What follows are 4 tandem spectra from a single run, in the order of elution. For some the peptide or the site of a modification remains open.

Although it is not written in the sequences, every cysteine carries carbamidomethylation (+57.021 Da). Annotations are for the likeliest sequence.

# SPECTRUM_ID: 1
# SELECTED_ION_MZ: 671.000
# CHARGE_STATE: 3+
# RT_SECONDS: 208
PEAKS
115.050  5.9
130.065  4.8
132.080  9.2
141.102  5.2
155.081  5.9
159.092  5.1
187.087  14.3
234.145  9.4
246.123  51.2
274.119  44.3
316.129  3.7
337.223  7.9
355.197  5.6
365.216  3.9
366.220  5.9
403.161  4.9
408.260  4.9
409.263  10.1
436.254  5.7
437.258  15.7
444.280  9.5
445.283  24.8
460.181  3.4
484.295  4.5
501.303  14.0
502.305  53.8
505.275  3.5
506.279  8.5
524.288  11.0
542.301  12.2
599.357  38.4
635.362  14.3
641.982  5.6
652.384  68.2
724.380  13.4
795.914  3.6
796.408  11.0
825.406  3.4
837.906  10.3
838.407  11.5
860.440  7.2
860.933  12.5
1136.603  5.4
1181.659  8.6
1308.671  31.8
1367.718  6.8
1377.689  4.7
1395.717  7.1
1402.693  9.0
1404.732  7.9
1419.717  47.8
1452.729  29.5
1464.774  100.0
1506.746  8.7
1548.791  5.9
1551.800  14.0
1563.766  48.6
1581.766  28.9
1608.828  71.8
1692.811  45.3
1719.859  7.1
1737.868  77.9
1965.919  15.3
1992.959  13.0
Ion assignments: none
Sequence: none found
Observed mass: 2009.978 Da

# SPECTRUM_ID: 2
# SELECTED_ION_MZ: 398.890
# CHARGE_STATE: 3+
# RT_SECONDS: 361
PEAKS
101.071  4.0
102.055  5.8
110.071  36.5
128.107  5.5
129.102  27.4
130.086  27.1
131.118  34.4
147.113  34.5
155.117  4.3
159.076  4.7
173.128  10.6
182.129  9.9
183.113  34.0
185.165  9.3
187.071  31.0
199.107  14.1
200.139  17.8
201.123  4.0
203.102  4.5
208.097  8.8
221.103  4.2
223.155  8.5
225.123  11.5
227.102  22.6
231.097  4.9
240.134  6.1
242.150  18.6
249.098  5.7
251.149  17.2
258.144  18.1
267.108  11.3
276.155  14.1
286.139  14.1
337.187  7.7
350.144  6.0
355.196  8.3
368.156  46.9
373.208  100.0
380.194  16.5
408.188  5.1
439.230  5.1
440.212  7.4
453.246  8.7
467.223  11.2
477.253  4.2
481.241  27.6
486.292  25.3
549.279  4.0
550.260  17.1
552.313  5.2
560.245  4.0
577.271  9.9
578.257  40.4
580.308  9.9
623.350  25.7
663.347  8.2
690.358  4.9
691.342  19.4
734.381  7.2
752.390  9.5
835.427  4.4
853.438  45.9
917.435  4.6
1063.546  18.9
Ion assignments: none
Sequence: no peptide assigned
Observed mass: 1193.648 Da

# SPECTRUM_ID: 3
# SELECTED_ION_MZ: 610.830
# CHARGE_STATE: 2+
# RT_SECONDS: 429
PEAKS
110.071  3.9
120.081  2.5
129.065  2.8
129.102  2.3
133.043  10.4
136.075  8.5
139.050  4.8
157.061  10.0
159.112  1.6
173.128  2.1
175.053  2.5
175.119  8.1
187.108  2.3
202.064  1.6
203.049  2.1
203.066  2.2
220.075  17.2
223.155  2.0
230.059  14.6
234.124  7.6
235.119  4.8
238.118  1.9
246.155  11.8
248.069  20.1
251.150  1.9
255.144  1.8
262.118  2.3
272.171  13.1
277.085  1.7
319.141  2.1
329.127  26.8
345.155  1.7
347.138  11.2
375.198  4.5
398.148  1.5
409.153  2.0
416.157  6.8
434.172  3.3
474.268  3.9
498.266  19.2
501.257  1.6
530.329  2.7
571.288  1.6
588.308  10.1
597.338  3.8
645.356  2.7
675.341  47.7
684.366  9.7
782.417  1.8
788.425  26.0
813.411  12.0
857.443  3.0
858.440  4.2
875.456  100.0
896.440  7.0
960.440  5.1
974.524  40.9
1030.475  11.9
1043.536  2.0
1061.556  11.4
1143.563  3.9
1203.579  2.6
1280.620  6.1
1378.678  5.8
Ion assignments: none
Sequence: no confident match
Observed mass: 1219.645 Da
Part of the spectrum fits: CSVSLSNVEAR (2+), giving y1 175.119; y2 246.155; b2 248.069; b3 347.138; y3 375.198; b4 434.172; y4 474.268; y5 588.308; y6 675.341; y7 788.425; y8 875.456; y9 974.524; y10 1061.556

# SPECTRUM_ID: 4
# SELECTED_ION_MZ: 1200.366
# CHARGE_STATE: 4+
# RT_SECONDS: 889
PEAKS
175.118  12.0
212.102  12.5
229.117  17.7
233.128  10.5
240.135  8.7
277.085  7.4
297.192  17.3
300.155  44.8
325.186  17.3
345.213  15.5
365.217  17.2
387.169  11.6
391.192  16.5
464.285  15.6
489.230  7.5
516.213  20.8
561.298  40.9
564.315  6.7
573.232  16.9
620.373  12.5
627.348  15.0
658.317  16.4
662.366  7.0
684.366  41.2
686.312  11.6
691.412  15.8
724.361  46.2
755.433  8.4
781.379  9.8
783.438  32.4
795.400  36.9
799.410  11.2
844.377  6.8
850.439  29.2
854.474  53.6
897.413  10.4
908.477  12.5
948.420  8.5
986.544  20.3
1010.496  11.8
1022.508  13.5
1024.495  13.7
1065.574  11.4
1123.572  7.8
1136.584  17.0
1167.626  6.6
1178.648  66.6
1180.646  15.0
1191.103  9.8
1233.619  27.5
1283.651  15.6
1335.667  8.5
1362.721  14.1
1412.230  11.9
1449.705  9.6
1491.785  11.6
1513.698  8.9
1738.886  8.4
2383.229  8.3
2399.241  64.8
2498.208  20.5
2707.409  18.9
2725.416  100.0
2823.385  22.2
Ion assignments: none
Sequence: unassigned
Observed mass: 4797.435 Da

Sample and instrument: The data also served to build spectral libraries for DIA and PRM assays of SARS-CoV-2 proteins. Protease used: trypsin. The data come from Orbitrap Fusion Lumos.